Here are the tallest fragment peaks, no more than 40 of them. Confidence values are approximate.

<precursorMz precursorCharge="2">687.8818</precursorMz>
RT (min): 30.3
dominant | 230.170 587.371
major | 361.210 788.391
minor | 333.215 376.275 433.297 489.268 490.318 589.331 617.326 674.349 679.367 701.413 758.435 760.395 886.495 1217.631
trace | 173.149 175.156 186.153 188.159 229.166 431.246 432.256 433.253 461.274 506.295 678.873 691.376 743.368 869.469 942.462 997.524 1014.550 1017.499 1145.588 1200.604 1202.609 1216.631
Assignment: [TMT6plex]-MQQGNPGGK[TMT6plex] - 99%
PTMs: a TMT 6/10/11-plex tag on the N-terminus and a TMT 6/10/11-plex tag on K9; Calculated mass: 1373.7491 Da; Bond coverage: 8 of 8; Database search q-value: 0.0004; Species: Oryctolagus cuniculus; Observed mass: 1373.749 Da; Residues the ladder does not order: none
Peak identities: 230.17: cleaved tag; 587.37: y4; 788.39: b5; 361.21: b1; 489.27: b2; 333.22: a1; 758.44: y6; 617.33: b3; 760.40: a5; 701.41: y5; 674.35: b4; 679.37: parent-NH3²⁺; 433.30: y2; 376.28: y1; 886.50: y7; 589.33: a3; 490.32: y3; 461.27: a2; 869.47: y7-NH3; 997.52: y8-NH3; 942.46: b7; 1014.55: y8; 678.87: parent-H2O²⁺

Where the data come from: Biological source: Oryctolagus cuniculus. The sample: strain: New Zealand White; material: left ventricular myocardium; tmt channels: daunorubicin-treated and saline control, 3 animals each. Cleaved with trypsin. The instrument in this experiment was Q Exactive; ions were fragmented by HCD.